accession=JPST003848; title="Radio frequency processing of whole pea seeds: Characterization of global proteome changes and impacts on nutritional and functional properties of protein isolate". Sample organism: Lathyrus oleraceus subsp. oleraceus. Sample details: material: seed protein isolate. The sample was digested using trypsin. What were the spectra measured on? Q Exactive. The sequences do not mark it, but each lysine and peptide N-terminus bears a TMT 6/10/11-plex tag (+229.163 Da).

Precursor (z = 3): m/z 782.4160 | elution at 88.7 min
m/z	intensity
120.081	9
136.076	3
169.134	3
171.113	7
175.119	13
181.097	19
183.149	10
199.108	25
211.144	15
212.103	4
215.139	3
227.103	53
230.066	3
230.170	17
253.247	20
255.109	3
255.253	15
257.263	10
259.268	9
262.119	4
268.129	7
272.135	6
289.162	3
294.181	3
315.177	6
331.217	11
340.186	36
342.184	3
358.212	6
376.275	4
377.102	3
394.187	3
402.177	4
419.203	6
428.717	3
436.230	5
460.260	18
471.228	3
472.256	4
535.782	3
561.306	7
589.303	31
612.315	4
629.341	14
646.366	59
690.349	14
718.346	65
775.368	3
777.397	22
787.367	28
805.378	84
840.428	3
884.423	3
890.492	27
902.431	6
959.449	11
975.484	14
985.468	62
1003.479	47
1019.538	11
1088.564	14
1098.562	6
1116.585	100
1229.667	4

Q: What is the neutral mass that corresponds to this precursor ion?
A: Using (m/z − 1.00728) × 3, the mass is 2344.226 Da.

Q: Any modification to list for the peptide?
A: No modification to report.

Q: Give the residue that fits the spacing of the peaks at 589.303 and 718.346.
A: Measured gap 129.043 versus residue mass 129.043: a match to glutamate (E).

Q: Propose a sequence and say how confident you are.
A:
1. TEEESPTLLPELMPLFNR | 0.99

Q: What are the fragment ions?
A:
1116.585  y9
805.378  b5
718.346  b4
985.468  b7-H2O
646.366  y5
227.103  internal PE
1003.479  b7
340.186  internal LPE
589.303  b3
787.367  b5-H2O
890.492  y7
199.108  internal PT
181.097  internal PT-H2O
460.260  b2
230.170  cleaved tag
211.144  internal LP
629.341  y5-NH3
690.349  a4
975.484  a7
175.119  y1
1019.538  y8
331.217  b1
183.149  internal LP-CO
120.081  immonium F
561.306  a3
171.113  internal PT-CO
419.203  y3-NH3
358.212  internal PLF
902.431  b6
272.135  y2-NH3
315.177  y5-NH3++
436.230  y3
472.256  internal PLFN
262.119  internal FN
342.184  internal LMP
289.162  y2
471.228  internal PELM
215.139  internal TL
884.423  b6-H2O

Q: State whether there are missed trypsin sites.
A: No missed sites.

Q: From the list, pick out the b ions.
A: b1, b2, b3, b4, b5, b6 and b7.

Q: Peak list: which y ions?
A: y1, y2, y3, y5, y7, y8 and y9.